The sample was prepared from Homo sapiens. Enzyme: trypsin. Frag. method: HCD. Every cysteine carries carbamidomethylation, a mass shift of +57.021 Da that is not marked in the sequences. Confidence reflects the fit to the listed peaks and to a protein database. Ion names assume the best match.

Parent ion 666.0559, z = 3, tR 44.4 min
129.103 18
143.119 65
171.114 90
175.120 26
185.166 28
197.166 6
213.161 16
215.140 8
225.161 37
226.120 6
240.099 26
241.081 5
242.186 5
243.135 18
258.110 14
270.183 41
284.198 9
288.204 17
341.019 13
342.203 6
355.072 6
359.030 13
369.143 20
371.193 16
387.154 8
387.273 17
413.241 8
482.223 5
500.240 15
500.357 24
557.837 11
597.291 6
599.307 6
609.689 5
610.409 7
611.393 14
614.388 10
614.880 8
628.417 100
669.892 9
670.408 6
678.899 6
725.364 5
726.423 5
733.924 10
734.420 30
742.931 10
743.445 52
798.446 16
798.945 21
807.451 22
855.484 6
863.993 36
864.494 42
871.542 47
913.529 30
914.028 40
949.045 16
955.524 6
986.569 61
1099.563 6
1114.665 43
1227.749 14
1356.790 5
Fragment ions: 175.120 is y1 | 288.204 is y2 | 387.273 is y3 | 500.357 is y4 | 628.417 is y5 | 743.445 is y6 | 871.542 is y7 | 986.569 is y8 | 1114.665 is y9 | 557.837 is y9^2 | 1227.749 is y10 | 1356.790 is y11 | 678.899 is y11^2 | 742.931 is y12^2 | 807.451 is y13^2 | 863.993 is y14^2 | 913.529 is y15^2 | 949.045 is y16^2 | 171.114 is b2 | 270.183 is b3 | 611.393 is y5-17 | 726.423 is y6-17 | 669.892 is y11-18^2 | 733.924 is y12-18^2 | 734.420 is y12-17^2 | 798.446 is y13-18^2 | 798.945 is y13-17^2 | 855.484 is y14-17^2 | 864.494 is b8-18 | 143.119 is a2 | 242.186 is a3 | 185.166 is internal VL-28 | 213.161 is internal VL | 215.140 is internal LE-28 | 240.099 is internal EQ-18 | 243.135 is internal LE | 258.110 is internal EQ | 284.198 is internal AVL | 342.203 is internal VLE | 369.143 is internal EQE-18 | 371.193 is internal LEQ | 387.154 is internal EQE | 413.241 is internal AVLE | 500.240 is internal LEQE | 914.028 is y15^2 iso1
Ranked matches:
* VAVLEQEIKDKDQLVLR, 99%
Molecular formula: C88H154N24O28 | Calculated mass: 1995.1364 Da | Precursor error: +4.7 ppm | Bonds covered: 16 of 16 | Protein: Spindle assembly abnormal protein 6 homolog (SASS6, Q6UVJ0) | Position in protein: 324-340 | Observed mass: 1995.146 Da